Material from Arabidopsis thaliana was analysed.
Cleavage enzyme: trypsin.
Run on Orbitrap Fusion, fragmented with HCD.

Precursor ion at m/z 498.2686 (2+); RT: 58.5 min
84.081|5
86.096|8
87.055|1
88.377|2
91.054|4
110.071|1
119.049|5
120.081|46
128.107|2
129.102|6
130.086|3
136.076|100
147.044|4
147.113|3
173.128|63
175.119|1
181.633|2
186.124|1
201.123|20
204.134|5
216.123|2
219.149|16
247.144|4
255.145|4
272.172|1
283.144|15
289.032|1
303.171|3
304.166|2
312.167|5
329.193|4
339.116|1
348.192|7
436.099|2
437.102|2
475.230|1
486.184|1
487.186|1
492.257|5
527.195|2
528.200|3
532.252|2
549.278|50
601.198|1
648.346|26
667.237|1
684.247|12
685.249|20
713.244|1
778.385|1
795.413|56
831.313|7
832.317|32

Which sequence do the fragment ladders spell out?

Precursor: m/z 498.2686; charge: 2+; neutral mass: 994.523 Da.

y ladder from the C-terminus, baseline water + proton = 19.018:
y1 175.119: +156.101 = R
y2 272.172: +97.053 = P
y3 329.193: +57.021 = G
y4 492.257: +163.064 = Y
y5 549.278: +57.021 = G
y6 648.346: +99.068 = V
y7 795.413: +147.067 = F
The gap from the last y ion to the whole peptide (MH+) is 200.12, which corresponds to possibly L/I + S, or T + V

Stepping through the b ions from the N-terminus, beginning from a proton (1.007):
b2 201.123: +200.116 = possibly L/I + S, or T + V
b3 348.192: +147.069 = F

Sequence with mass gaps: {200.116}FVGYGPR.

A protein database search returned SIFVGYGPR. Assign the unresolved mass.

200.116 Da is SI, whose residues add up to 200.116.
The whole peptide comes to 994.524 Da, against 994.523 measured.

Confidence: 0.99
Fragment assignments:
  175.119 y1+
  272.172 y2+
  329.193 y3+
  492.257 y4+
  549.278 y5+
  648.346 y6+
  795.413 y7+
  201.123 b2+
  348.192 b3+
  255.145 y2-NH3+
  312.167 y3-NH3+
  475.230 y4-NH3+
  532.252 y5-NH3+
  778.385 y7-NH3+
  173.128 a2+
  219.149 int(FV-CO)
  247.144 int(FV)
  304.166 int(FVG)
  86.096 imm(L/I)
  120.081 imm(F)
  136.076 imm(Y)